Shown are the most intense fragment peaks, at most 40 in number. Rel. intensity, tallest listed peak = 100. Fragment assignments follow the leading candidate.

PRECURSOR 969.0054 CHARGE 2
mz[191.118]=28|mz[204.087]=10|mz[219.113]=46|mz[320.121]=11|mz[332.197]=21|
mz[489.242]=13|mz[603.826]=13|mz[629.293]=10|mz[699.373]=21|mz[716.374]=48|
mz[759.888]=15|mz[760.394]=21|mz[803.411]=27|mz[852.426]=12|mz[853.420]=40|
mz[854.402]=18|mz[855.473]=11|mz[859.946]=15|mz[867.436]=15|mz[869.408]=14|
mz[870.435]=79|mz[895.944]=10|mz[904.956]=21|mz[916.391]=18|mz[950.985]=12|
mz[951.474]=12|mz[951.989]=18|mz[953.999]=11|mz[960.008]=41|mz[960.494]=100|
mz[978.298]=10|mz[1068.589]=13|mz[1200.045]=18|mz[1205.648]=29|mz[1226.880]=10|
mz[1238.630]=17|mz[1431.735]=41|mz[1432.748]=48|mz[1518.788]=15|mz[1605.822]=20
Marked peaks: 191.118 is a2+ | 219.113 is b2+ | 332.197 is b3+ | 489.242 is y5+ | 699.373 is y7+ | 716.374 is y13++ | 759.888 is y14++ | 760.394 is y14++ iso1 | 803.411 is y15++ | 855.473 is y8+ | 859.946 is y16++ | 867.436 is b16++ | 869.408 is b8+ | 895.944 is b17++ | 960.008 is precursor-H2O++ | 960.494 is precursor-NH3++ | 1068.589 is y10+ | 1205.648 is y11+ | 1238.630 is b11+ | 1431.735 is y13+ | 1432.748 is y13+ iso1 | 1518.788 is y14+ | 1605.822 is y15+
Peptide candidates:
1. AFLSSPEHVNRPINGNGK (prob. 0.99)
Modified residues: none
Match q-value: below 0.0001
Measured neutral mass: 1935.996 Da
Residues whose order the peaks leave open: A1-F2, P6-E7, V9-N10, P12-I13, N14-N16

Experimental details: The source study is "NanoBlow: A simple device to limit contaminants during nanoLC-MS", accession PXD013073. The sample comes from Mus musculus. Sample conditions: material: brain tryptic digest; dose: 100 ng peptide injected. Proteins were proteolysed with trypsin. The instrument in this experiment was Q Exactive; ions were fragmented by HCD.